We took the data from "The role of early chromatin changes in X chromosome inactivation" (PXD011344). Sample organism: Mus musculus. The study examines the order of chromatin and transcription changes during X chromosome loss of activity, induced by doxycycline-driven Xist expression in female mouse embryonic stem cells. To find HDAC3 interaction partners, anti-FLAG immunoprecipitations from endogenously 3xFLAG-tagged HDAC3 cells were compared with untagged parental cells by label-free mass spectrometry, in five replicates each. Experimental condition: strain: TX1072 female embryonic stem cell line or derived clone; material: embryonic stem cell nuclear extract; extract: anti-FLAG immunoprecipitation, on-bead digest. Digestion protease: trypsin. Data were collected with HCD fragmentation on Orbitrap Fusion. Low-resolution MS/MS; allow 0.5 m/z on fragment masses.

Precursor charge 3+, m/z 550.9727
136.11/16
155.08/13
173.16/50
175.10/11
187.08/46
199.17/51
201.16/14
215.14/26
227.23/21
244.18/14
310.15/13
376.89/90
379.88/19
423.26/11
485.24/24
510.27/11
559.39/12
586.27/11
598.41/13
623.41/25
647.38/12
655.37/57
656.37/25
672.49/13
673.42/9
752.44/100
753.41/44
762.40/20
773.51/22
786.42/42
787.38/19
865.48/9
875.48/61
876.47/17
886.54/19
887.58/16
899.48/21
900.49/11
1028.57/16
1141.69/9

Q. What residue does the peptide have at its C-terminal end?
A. That is arginine (R).

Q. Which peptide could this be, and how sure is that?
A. SLATHLYLPGLFYR
Posterior probability: 99%
Lower-ranked matches: nothing close

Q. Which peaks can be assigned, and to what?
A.
136.11: Y immonium
173.16: a2
175.10: y1
187.08: b4^2
201.16: b2
244.18: a3
376.89: y6^2
485.24: y3
510.27: b5
598.41: y4
623.41: b6
655.37: y5
656.37: y5 13C
752.44: y6
753.41: y6 13C
773.51: y13-H2O^2
786.42: b7
787.38: b7 13C
865.48: y7
899.48: b8
900.49: b8 13C
1028.57: y8
1141.69: y9

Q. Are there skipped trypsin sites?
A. None.